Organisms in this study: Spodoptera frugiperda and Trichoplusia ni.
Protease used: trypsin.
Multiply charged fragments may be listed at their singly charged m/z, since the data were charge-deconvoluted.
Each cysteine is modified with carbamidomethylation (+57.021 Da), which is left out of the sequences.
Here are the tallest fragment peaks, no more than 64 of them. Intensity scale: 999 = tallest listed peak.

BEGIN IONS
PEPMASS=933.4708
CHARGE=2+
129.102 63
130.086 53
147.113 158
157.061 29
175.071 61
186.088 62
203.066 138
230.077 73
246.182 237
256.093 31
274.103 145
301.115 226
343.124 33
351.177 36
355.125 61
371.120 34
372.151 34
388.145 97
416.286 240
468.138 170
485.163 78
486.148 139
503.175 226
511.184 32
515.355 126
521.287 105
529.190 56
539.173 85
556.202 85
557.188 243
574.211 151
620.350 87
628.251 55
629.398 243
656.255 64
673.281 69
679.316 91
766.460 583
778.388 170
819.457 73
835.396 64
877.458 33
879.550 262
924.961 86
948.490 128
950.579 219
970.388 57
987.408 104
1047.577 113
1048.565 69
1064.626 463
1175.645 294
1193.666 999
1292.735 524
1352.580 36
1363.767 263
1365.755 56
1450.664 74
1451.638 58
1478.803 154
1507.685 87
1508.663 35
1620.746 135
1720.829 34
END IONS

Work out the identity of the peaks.
y1-H2O: 129.10
y1-NH3: 130.09
y1: 147.11
a2: 175.07
int AN: 186.09
b2: 203.07
int ND: 230.08
y2: 246.18
b3-H2O: 256.09
b3: 274.10
int DAN: 301.12
int HNV: 351.18
b4-NH3: 371.12
int ANDA: 372.15
b4: 388.15
y4: 416.29
b5-H2O: 485.16
b5-NH3: 486.15
b5: 503.18
y5: 515.36
b6-H2O: 556.20
b6-NH3: 557.19
b6: 574.21
y6: 629.40
b7-NH3: 656.26
b7: 673.28
y7: 766.46
y8: 879.55
parent-NH3++: 924.96
y9: 950.58
b10-NH3: 970.39
b10: 987.41
y10: 1064.63
y11-H2O: 1175.65
y11: 1193.67
y12: 1292.74
y13: 1363.77
b14: 1450.66
y14: 1478.80
b15: 1507.69
b16: 1620.75

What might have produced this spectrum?
SDANDAVENAIHNVGIVK
P(correct): 0.99